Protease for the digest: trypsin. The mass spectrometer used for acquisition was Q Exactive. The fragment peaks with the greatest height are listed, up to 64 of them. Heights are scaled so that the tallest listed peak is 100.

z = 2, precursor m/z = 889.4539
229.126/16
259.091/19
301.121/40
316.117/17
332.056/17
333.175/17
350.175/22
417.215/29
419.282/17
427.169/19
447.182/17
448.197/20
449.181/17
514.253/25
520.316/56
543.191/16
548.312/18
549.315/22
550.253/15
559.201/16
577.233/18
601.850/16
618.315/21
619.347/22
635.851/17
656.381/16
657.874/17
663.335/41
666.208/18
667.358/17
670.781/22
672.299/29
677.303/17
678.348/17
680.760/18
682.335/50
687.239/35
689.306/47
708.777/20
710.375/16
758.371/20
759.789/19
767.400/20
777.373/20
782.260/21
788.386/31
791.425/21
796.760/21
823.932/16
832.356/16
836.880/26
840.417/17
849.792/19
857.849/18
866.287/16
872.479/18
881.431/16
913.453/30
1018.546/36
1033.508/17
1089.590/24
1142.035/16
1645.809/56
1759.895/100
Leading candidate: LASYLDKVQALEEANN (60%)
Precursor neutral mass: 1776.893 Da
Matched peaks:
y4 447.18
y6 689.31
b5 548.31
b6 663.34
b7 791.43
b9 1018.55
b10 1089.59
b11++ 601.85
y5-NH3 559.20
y14-H2O++ 788.39
b4-H2O 417.22
b8-H2O 872.48